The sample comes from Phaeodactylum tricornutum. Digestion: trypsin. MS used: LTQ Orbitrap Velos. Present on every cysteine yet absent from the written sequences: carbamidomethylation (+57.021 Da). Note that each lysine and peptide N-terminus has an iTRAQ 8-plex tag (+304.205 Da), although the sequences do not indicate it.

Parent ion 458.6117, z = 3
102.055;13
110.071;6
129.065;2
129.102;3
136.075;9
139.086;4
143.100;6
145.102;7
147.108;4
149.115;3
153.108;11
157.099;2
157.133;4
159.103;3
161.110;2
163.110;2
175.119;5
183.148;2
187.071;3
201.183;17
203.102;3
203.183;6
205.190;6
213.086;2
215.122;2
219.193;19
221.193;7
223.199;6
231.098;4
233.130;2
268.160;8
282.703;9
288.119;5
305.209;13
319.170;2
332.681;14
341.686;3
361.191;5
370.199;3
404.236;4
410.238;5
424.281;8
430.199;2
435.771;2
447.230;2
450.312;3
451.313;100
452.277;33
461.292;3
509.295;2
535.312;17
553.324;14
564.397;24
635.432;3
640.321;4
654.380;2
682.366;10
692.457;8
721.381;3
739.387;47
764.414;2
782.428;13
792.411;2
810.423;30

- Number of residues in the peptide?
  A total of 7 residues.

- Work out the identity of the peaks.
  y1 at 451.313 | y2 at 564.397 | y2++ at 282.703 | y3 at 635.432 | y4 at 692.457 | b1 at 452.277 | b2 at 553.324 | b3 at 682.366 | b4 at 739.387 | b5 at 810.423 | b2-H2O at 535.312 | b4-H2O at 721.381 | b5-H2O at 792.411 | a1 at 424.281 | a5 at 782.428 | internal-GA at 129.065 | internal-EG at 187.071 | internal-TEG at 288.119 | Imm-E at 102.055 | tag ion at 305.209

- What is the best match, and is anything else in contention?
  {"FTEGAIK": "99%"}

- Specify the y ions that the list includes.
  y1, y2, y3 and y4.

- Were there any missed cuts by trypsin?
  It has none.

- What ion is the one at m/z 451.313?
  m/z 451.313 corresponds to y1, i.e. the last residue (K), charge 1+.